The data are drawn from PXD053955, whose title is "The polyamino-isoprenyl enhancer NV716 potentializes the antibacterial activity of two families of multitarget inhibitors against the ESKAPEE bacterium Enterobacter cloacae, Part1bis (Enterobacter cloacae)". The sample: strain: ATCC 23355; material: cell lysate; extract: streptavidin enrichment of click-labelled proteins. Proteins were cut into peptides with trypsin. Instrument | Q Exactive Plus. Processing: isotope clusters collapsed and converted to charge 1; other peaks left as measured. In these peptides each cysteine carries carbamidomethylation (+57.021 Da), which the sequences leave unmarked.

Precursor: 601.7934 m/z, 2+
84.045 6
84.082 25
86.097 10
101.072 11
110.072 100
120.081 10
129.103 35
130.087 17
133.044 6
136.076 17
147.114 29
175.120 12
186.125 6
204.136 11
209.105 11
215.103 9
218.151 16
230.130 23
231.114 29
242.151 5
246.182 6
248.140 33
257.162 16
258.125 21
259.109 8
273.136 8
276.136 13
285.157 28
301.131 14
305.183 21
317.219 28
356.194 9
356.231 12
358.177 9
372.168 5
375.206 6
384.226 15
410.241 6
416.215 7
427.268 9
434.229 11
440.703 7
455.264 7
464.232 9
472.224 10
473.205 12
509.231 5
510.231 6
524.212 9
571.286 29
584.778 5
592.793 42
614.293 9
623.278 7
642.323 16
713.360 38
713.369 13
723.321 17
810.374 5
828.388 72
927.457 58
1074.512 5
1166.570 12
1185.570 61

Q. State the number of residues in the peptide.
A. It contains 11 residues.

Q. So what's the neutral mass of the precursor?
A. Multiplying (m/z − 1.00728) by 2 gives a neutral mass of 1201.572 Da.

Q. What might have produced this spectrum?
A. QFVDAAHETGK (confidence 0.99)

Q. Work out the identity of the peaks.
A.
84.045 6 Imm-E-H2O
84.082 25 Imm-K-NH3
86.097 10 none
101.072 11 a1
110.072 100 Imm-H
120.081 10 Imm-F
129.103 35 y1-H2O
130.087 17 y1-NH3
133.044 6 none
136.076 17 none
147.114 29 y1
175.120 12 none
186.125 6 y2-H2O
204.136 11 y2
209.105 11 int. AH
215.103 9 int. VD
218.151 16 none
230.130 23 none
231.114 29 none
242.151 5 none
246.182 6 none
248.140 33 a2
257.162 16 none
258.125 21 b2-H2O
259.109 8 b2-NH3
273.136 8 none
276.136 13 b2
285.157 28 none
301.131 14 none
305.183 21 y3
317.219 28 none
356.194 9 none
356.231 12 none
358.177 9 b3-NH3
372.168 5 none
375.206 6 b3
384.226 15 none
410.241 6 none
416.215 7 y4-H2O
427.268 9 none
434.229 11 y4
440.703 7 b8-H2O 2+
455.264 7 none
464.232 9 y9 2+
472.224 10 b4-H2O
473.205 12 b4-NH3
509.231 5 none
510.231 6 none
524.212 9 none
571.286 29 y5
584.778 5 none
592.793 42 precursor-H2O 2+
614.293 9 b6-H2O
623.278 7 none
642.323 16 y6
713.360 38 y7
713.369 13 none
723.321 17 none
810.374 5 y8-H2O
828.388 72 y8
927.457 58 y9
1074.512 5 none
1166.570 12 none
1185.570 61 none

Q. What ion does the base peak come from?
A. Peak at m/z 110.072, assigned Imm-H: the immonium ion of histidine.

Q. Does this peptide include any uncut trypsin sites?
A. It has none.

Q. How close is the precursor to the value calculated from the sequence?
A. theoretical_mz=601.7937; error=-0.4 ppm.

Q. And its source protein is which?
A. Gfo/Idh/MocA family oxidoreductase (DN595_22750, A0AB37VD40), residues 15 to 25; number of other genes with the same peptide: 9.